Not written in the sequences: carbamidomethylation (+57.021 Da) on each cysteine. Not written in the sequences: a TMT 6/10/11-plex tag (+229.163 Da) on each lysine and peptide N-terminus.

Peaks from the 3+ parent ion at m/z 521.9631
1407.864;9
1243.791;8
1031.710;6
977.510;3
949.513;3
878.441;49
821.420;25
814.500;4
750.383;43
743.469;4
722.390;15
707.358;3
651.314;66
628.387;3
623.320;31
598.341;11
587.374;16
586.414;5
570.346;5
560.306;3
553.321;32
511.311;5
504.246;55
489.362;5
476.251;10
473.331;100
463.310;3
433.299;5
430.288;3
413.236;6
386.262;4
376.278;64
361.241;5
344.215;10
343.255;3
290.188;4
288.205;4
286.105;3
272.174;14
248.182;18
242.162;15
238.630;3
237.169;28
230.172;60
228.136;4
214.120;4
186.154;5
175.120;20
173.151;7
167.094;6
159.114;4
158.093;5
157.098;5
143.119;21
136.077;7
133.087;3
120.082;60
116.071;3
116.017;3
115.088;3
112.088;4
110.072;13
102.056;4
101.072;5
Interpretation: NCFVAGVNPK (very high)
Modifications: only the fixed ones | Error: +1.9 ppm | Share of listed intensity explained: 69% | Cleavages seen: 9 of 9 | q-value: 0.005 | From protein: Succinate--CoA ligase [ADP-forming] subunit alpha (sucD, Q0KE74) | Position in protein: 36-45
Fragment matches:
| m/z | ion |
|---|---|
| 473.33 | y2 |
| 651.31 | b3 |
| 376.28 | y1 |
| 230.17 | tag ion |
| 120.08 | imm F |
| 504.25 | b2 |
| 878.44 | b6 |
| 750.38 | b4 |
| 623.32 | a3 |
| 237.17 | y2^2+ |
| 821.42 | b5 |
| 587.37 | y3 |
| 722.39 | a4 |
| 344.22 | b1 |
| 476.25 | a2 |
| 157.10 | internal-GV |
| 570.35 | y3-NH3 |
| 228.14 | internal-VAG |
| 214.12 | internal-VN |
| 743.47 | y5 |
| 814.50 | y6 |
| 977.51 | b7 |
| 949.51 | a7 |

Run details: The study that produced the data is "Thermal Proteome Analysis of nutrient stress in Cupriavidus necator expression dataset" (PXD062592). This one is from Cupriavidus necator H16. Experimental condition: strain: H16; material: cells. For digestion, trypsin was used. Instrument | Q Exactive. Charge deconvolution was applied to those fragments whose charge was readable.